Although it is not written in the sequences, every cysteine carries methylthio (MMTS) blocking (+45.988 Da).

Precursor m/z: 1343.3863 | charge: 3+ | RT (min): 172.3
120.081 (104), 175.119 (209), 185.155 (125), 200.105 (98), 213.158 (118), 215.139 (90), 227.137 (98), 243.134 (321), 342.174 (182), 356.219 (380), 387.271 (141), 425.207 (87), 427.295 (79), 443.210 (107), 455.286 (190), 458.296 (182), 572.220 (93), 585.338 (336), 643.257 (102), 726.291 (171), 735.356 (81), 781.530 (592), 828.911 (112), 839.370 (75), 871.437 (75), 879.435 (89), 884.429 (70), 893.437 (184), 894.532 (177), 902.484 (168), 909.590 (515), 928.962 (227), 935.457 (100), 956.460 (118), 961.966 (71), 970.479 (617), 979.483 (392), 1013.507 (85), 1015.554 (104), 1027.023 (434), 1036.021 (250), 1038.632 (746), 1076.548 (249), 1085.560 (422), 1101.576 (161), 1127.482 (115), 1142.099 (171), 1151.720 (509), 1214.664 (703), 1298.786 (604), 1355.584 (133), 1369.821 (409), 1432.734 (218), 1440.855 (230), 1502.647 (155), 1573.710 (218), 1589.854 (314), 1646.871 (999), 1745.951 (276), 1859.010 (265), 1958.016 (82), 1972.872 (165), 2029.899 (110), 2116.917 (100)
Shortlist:
1. AQLGPQLHQQLPEDTEATLVLVGCAAFLEQPLLALVR, probability 99%
Error: +2.4 ppm
Backbone bonds with an ion: 21 of 36
Protein: Anion exchange protein (SLC4A1, A0A8V1A0K9)
Protein positions: 268-304
Measured neutral mass: 4027.137 Da
Stretches of unproven order: A1-Q2, L3-Q10, P12-T15, P31-A34, L35-V36
Fragment matches: immonium F 120.08 | y1 175.12 | b2 200.11 | int LV 213.16 | int TL 215.14 | int LE 243.13 | y3 387.27 | int TLVL 427.30 | int PEDTE 572.22 | int PEDTEA 643.26 | y7 781.53 | b15(2+) 828.91 | b16-18(2+) 884.43 | b16(2+) 893.44 | y8 909.59 | b17(2+) 928.96 | b18-18(2+) 970.48 | b18(2+) 979.48 | b19-18(2+) 1027.02 | b19(2+) 1036.02 | y9 1038.63 | b20-18(2+) 1076.55 | b20(2+) 1085.56 | b10 1101.58 | b21(2+) 1142.10 | y10 1151.72 | b11 1214.66 | y11 1298.79 | y12 1369.82 | y13 1440.86 | y14 1589.85 | y15 1646.87 | y16 1745.95 | y17 1859.01

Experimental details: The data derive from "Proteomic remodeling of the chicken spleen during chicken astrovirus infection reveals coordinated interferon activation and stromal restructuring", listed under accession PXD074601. Taxon: Gallus gallus. Recorded for this sample: strain: specific-pathogen-free White Leghorn; material: spleen; time: 4 days post-infection. Digest: trypsin. The mass spectrometer was Q Exactive.